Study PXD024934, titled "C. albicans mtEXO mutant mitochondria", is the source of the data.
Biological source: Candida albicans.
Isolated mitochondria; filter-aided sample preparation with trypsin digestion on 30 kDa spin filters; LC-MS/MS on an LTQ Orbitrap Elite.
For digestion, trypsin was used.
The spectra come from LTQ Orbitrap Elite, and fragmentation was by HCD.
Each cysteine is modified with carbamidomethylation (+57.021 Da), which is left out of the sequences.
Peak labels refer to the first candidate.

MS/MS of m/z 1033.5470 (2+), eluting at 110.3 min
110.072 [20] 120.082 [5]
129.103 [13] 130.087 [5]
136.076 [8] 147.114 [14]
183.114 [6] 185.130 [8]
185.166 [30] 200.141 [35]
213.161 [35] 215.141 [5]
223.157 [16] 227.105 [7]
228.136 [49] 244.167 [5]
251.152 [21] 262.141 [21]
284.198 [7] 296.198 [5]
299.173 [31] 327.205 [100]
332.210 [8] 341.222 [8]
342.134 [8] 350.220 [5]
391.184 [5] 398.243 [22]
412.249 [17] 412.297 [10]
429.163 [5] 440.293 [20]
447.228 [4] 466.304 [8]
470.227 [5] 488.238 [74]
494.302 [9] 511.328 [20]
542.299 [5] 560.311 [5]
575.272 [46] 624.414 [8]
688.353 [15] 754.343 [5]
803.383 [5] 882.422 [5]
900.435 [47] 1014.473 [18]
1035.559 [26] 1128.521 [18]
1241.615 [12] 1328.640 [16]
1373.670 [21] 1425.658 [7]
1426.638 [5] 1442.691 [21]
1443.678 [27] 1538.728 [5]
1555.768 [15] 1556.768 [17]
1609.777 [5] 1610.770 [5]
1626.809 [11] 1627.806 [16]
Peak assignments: 129.103 = y1-H2O, 130.087 = y1-NH3, 147.114 = y1, 185.130 = int. IA, 185.166 = a2, 200.141 = int. IN-CO, 213.161 = b2, 227.105 = int. PE, 228.136 = int. IN, 262.141 = y2, 299.173 = int. NIA, 327.205 = b3, 341.222 = int. INI, 342.134 = int. PED, 391.184 = y3, 412.297 = a4, 429.163 = int. SPED, 440.293 = b4, 470.227 = y4-H2O, 488.238 = y4, 494.302 = b5-NH3, 511.328 = b5, 575.272 = y5, 624.414 = b6, 688.353 = y6, 803.383 = y7, 882.422 = y8-H2O, 900.435 = y8, 1014.473 = y9, 1128.521 = y10, 1241.615 = y11, 1328.640 = y12, 1425.658 = y13-NH3, 1442.691 = y13, 1555.768 = y14, 1556.768 = y14 isotope, 1609.777 = y15-NH3, 1610.770 = y15-NH3 isotope, 1626.809 = y15, 1627.806 = y15 isotope
Interpretation: VINIALNSLNNPDLSPEDK (confidence 99%)
Chemical formula: C89H148N24O32; Calculated monoisotopic mass: 2065.0691 Da; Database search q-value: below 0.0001; Protein match: V-type proton ATPase subunit (VMA6, A0A1D8PKX3); Position in protein: 218-236; Organism: Candida albicans; Neutral mass: 2065.079 Da; Residues the ladder does not order: V1-I2